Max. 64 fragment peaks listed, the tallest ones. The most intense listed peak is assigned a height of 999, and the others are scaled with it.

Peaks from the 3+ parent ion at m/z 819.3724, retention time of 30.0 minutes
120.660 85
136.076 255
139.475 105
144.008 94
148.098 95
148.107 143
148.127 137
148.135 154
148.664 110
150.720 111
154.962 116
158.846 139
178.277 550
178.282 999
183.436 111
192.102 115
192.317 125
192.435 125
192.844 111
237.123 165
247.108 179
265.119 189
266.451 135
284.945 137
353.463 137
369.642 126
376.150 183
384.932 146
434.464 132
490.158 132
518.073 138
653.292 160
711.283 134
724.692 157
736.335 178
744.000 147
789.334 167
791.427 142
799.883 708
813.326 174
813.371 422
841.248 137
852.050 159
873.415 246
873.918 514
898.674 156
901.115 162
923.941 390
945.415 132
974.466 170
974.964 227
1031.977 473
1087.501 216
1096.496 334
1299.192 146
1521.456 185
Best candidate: YTEDTTFPEGDLRNEQEHFK
Probability: 0.90
Next best: none
Modified residues: none
Elemental formula: C107H154N28O39
Cleavages seen: 6 of 19
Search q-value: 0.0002
Source protein: Aldo-keto reductase IolS (iolS, P46336)
Protein positions: 215-234
Species: Bacillus subtilis
Residues whose order the peaks leave open: Y1-T2, P8-K20
Assigned peaks: 799.883 y13++, 873.415 y14++, 923.941 y15++, 974.466 y16++, 1031.977 y17++, 1096.496 y18++, 265.119 b2+, 711.283 b6+, 1087.501 y18-H2O++, 247.108 b2-H2O+, 376.150 b3-H2O+, 237.123 a2+, 813.371 prec-H2O+++, 136.076 imm Y, 873.918 y14++ M+1, 974.964 y16++ M+1

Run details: The sample was prepared from Bacillus subtilis subsp. subtilis str. 168. Recorded for this sample: strain: 168; material: cells, soluble proteome; treatment: in-cell crosslinking with DSSO; extract: crosslinked peptides enriched by cation exchange and size exclusion chromatography. The digest was prepared with trypsin. Measurements were performed with Orbitrap Fusion Lumos as the instrument.